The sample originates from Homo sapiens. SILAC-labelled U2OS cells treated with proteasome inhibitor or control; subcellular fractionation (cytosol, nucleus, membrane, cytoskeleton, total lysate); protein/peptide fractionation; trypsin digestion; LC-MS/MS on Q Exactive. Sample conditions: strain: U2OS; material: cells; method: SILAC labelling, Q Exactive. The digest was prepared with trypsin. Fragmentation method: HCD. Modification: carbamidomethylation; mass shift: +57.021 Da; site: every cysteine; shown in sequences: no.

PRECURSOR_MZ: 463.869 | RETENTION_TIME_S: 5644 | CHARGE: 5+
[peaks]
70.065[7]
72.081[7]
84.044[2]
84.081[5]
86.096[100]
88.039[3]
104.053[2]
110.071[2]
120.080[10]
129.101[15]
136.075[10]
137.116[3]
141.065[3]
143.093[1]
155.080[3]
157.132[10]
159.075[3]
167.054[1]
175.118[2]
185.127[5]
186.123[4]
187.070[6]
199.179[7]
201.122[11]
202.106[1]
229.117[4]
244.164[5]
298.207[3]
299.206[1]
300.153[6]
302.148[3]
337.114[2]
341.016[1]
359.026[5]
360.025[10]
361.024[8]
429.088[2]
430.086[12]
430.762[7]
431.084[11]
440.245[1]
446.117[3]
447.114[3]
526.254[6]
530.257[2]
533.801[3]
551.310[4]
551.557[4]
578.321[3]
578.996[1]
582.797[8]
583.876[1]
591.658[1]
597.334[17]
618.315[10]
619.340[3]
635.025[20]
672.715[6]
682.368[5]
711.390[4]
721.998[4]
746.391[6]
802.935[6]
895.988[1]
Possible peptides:
* LADLLGKIQKALGEYLERER - firm, 99%
PTMs: none; Molecular formula: C103H175N29O31; Protein match: Cytoplasmic dynein 1 heavy chain 1 (DYNC1H1, Q14204); Location: 1604-1623; Taxon: Homo sapiens; Measured neutral mass: 2314.309 Da
Ions assigned: 86.10 (immonium L/I) | 635.03 (y16³⁺) | 597.33 (y15³⁺) | 201.12 (internal-DL-CO) | 618.32 (y10²⁺) | 136.08 (immonium Y) | 157.13 (a2) | 582.80 (y9²⁺) | 746.39 (y12²⁺) | 802.94 (y13²⁺) | 672.72 (y17³⁺) | 526.25 (y8²⁺) | 187.07 (internal-AD) | 300.15 (b3) | 682.37 (y11²⁺) | 84.08 (immonium K-NH3) | 185.13 (b2) | 186.12 (internal-GK) | 229.12 (internal-DL) | 88.04 (immonium D) | 578.32 (y14³⁺) | 619.34 (b17³⁺) | 159.08 (internal-AD-CO) | 84.04 (immonium E-H2O) | 175.12 (y1) | 299.21 (internal-LGK)